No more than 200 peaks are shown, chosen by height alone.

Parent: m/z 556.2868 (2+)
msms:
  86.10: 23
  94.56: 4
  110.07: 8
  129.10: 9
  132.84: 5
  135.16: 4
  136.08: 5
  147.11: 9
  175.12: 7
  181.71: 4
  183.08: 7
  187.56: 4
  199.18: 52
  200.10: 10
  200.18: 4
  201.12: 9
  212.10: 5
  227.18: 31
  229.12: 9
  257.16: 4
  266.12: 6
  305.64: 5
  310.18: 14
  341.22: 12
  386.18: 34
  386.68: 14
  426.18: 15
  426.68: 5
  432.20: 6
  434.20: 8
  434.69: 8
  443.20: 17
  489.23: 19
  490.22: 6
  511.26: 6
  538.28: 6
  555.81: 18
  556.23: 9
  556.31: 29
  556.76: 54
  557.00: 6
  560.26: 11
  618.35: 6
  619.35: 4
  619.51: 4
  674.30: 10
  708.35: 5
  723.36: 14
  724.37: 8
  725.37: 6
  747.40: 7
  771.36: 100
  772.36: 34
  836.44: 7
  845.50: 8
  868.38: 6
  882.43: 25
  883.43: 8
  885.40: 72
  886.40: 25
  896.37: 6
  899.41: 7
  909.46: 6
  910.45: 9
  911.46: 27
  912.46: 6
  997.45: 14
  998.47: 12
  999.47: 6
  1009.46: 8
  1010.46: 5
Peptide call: LINPNAGPC[Carbamidomethyl]R
Confidence: 0.99
Chemical formula: C46H78N16O14S
Precursor error: -1.2 ppm
Intensity explained: 50%
Bond coverage: 7 of 9
Precursor neutral mass: 1110.559 Da
Peptide ends: one end was not made by the enzyme
Marked peaks:
y1: 175.12
y3: 432.20
y4: 489.23
y5: 560.26
y6: 674.30
y7: 771.36
y7 2+: 386.18
y8: 885.40
y8 2+: 443.20
b2: 227.18
b3: 341.22
y8-NH3: 868.38
y8-NH3 2+: 434.69
a2: 199.18
int(NP): 212.10
immonium L/I: 86.10
a2 isotope: 200.18
y7 2+ isotope: 386.68
y7 isotope: 772.36
y8 isotope: 886.40

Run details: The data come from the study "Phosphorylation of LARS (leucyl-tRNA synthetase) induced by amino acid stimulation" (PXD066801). The sample under study is from Homo sapiens. Proteolytic enzyme: trypsin. Data acquired on Orbitrap Eclipse.